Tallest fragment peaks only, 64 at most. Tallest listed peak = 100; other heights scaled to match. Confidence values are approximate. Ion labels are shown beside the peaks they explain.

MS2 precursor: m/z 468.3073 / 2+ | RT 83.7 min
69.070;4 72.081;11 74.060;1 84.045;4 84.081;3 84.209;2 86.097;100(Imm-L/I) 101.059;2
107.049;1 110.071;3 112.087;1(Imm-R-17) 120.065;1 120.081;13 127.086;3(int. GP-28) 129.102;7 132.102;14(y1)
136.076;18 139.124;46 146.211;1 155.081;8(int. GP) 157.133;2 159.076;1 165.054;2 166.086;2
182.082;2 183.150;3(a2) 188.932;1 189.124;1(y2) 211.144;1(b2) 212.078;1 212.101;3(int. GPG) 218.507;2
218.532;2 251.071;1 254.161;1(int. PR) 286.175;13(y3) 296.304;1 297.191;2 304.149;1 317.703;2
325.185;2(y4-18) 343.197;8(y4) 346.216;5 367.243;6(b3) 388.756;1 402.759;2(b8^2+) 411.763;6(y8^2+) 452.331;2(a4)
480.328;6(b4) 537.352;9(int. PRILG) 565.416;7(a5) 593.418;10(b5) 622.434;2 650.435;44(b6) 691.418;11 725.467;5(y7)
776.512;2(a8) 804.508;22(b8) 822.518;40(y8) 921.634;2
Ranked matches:
#1 IPRILGPGL: 99%
Modifications: none
Chemical formula: C44H78N12O10
Precursor mass error: +3.9 ppm
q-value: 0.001
From protein: Large ribosomal subunit protein uL1 (RPL10A, P62906)
Residues: 120-128
Precursor neutral mass: 934.600 Da

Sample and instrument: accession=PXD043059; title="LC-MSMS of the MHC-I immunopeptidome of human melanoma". The specimen is from Homo sapiens. Sample details: extract: MHC class I immunoprecipitated peptides. Keep in mind that nobody digested this sample with a protease before measuring it. Which instrument? orbitrap.